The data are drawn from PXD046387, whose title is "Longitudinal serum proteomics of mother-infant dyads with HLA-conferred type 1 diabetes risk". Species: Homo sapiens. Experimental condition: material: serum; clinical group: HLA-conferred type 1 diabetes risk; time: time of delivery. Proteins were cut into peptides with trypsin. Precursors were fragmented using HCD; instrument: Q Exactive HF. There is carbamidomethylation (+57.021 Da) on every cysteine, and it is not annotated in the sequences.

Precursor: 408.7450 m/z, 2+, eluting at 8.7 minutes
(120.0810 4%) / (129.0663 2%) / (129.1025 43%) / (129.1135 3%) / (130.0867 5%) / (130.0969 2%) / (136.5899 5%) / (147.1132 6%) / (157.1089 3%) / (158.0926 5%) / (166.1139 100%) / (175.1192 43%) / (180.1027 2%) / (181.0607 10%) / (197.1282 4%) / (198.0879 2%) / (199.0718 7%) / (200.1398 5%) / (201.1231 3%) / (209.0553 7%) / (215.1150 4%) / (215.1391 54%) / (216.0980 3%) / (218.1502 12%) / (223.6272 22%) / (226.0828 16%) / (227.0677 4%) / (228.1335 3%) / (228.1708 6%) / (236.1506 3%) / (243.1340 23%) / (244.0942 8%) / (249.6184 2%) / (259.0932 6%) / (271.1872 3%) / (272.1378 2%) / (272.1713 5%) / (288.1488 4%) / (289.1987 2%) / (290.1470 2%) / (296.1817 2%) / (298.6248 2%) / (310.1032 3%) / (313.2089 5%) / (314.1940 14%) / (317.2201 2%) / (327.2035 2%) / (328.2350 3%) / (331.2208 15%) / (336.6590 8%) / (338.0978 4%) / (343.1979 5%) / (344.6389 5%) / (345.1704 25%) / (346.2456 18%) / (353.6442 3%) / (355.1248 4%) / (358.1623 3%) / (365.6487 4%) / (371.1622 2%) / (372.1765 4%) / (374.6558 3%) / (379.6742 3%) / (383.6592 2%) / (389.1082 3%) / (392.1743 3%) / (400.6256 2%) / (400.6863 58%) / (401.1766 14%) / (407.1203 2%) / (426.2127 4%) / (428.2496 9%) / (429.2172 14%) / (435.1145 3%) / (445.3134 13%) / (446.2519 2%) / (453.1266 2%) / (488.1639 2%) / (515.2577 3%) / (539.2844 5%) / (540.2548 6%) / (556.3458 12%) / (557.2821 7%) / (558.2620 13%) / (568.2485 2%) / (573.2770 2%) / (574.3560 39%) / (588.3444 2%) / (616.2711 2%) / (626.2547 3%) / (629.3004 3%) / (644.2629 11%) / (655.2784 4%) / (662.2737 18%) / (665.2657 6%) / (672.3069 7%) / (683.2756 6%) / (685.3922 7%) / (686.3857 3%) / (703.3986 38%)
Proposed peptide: LEEVKAK, 0.99
Modifications: none
Precursor error: +0.2 ppm
Share of listed intensity explained: 33%
Source protein: Apolipoprotein A-I (APOA1, P02647)
Peak labels: a2 at 215.1391 | y1-H2O at 129.1025 | y5 at 574.3560 | y6 at 703.3986 | b2 at 243.1340 | y3 at 346.2456 | y4 at 445.3134 | y2 at 218.1502 | y5-H2O at 556.3458 | int EVKA at 428.2496 | y6-H2O at 685.3922 | y1 at 147.1132 | y6-H2O++ at 343.1979 | y2-H2O at 200.1398 | y1-NH3 at 130.0867 | b3 at 372.1765 | int EEV at 358.1623 | y2-NH3 at 201.1231 | y3-H2O at 328.2350